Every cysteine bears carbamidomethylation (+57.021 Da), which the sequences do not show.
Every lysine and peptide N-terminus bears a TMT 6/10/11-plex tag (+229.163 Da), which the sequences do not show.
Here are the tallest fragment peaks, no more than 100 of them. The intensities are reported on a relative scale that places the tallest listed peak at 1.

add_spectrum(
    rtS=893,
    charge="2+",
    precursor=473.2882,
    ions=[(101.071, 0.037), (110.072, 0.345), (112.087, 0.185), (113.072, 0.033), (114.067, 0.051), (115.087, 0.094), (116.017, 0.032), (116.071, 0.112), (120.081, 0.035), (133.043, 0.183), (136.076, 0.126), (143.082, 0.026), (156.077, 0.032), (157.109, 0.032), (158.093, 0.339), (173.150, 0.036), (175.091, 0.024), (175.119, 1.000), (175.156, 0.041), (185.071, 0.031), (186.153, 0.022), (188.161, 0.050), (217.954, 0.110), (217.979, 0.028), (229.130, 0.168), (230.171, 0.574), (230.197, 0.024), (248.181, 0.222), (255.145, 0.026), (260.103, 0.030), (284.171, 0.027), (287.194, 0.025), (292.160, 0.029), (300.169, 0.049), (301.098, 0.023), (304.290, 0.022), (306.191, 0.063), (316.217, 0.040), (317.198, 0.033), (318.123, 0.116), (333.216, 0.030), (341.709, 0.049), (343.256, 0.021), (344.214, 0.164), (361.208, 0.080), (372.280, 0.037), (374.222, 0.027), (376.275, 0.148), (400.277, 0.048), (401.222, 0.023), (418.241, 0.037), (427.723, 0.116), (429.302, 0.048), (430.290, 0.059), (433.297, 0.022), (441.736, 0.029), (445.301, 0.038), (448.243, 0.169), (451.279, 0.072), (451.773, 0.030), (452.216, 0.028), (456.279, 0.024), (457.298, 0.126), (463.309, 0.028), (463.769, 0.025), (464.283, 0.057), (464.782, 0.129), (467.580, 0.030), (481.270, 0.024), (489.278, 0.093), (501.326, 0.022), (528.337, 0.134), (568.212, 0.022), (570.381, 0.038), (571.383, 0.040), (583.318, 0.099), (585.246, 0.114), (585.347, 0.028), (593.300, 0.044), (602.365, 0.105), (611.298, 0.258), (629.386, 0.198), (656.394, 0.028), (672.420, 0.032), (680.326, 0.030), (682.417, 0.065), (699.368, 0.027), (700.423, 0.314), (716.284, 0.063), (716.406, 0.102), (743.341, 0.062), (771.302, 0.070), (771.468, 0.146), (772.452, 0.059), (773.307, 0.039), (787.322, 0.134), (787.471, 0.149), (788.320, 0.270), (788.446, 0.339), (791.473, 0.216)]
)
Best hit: NLATAAR (prob. 0.99)
Modifications: only the fixed ones
Calculated mass: 944.5606 Da
Backbone bonds with an ion: 6 of 6
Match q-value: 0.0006
Neutral mass: 944.562 Da
Order not fixed by the main ion series: none
Interpreted peaks: y1 (175.119); y3 (317.198); y4 (418.241); y5 (489.278); y6 (602.365); b1 (344.214); b2 (457.298); b3 (528.337); b4 (629.386); b5 (700.423); b6 (771.468); y1-H2O (157.109); y1-NH3 (158.093); y2-NH3 (229.130); y3-NH3 (300.169); y4-NH3 (401.222); b5-H2O (682.417); a1 (316.217); a2 (429.302); precursor-H2O(2+) (464.283); precursor-NH3(2+) (464.782); immonium R-NH3 (112.087); tag ion (230.171)

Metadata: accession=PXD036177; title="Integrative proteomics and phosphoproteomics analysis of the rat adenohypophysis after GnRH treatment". Taxon: Rattus norvegicus. Experimental condition: material: adenohypophysis; multiplexed conditions: negative control and GnRH (gonadorelin) treated. Digestion was done with trypsin. Instrument: Q Exactive HF; fragmentation: HCD.